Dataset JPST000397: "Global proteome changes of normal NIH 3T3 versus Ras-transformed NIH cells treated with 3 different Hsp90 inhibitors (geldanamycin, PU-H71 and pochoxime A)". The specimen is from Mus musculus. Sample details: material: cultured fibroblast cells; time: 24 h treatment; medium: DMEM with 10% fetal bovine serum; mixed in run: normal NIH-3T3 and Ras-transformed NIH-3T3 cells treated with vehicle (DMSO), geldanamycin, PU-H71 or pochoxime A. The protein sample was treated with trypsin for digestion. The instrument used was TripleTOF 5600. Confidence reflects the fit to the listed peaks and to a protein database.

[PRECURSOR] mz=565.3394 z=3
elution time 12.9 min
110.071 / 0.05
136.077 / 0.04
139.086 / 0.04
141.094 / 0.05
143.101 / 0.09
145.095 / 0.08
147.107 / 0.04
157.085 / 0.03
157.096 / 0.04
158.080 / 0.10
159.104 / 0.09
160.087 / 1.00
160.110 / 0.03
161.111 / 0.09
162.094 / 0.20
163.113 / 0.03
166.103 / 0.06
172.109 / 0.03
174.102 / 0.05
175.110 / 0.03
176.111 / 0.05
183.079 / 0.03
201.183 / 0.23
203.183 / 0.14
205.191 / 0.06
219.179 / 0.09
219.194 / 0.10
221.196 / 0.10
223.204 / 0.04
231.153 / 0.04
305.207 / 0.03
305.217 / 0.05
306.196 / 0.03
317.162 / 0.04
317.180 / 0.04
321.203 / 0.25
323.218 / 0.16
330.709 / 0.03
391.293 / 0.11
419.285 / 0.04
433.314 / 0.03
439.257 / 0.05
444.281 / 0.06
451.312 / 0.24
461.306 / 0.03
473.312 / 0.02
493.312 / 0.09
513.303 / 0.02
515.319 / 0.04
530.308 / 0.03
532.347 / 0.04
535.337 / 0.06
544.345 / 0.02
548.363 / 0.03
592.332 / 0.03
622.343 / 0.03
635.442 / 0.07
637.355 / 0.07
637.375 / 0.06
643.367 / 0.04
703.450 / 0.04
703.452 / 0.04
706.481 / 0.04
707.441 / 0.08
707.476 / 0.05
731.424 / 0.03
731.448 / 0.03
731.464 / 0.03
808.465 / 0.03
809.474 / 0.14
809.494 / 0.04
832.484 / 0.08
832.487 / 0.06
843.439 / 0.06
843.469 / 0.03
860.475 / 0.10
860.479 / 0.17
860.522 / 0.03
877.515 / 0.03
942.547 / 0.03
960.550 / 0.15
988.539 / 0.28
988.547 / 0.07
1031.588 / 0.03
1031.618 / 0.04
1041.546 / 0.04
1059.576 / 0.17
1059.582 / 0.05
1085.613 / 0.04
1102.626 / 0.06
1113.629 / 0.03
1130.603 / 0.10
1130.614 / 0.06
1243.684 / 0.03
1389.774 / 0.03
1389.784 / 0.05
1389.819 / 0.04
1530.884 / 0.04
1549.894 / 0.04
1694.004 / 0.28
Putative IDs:
- (+304.21)-RAQAEQAALK(+304.21) - 0.90
Mods: an iTRAQ 8-plex tag on the N-terminus and an iTRAQ 8-plex tag on K10
Molecular formula: C59[13C]14H128N22[15N]2O21
Monoisotopic mass: 1693.0096 Da
Mass error: -7.8 ppm
Explained intensity: 21%
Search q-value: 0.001
Organism: Mus musculus
Observed mass: 1692.996 Da
Residues the ladder does not order: none
Ions assigned: 1694.004 is precursor; 451.312 is y1; 860.479 is b5; 960.550 is a6; 988.547 is b6; 635.442 is y3; 1130.614 is b8; 832.487 is a5; 1102.626 is a8; 1059.582 is b7; 706.481 is y4; 515.319 is b2-NH3; 532.347 is b2; 703.450 is a4; 843.469 is b5-NH3; 461.306 is b1; 433.314 is a1; 731.448 is b4; 330.709 is b3++; 1243.684 is b9; 1031.588 is a7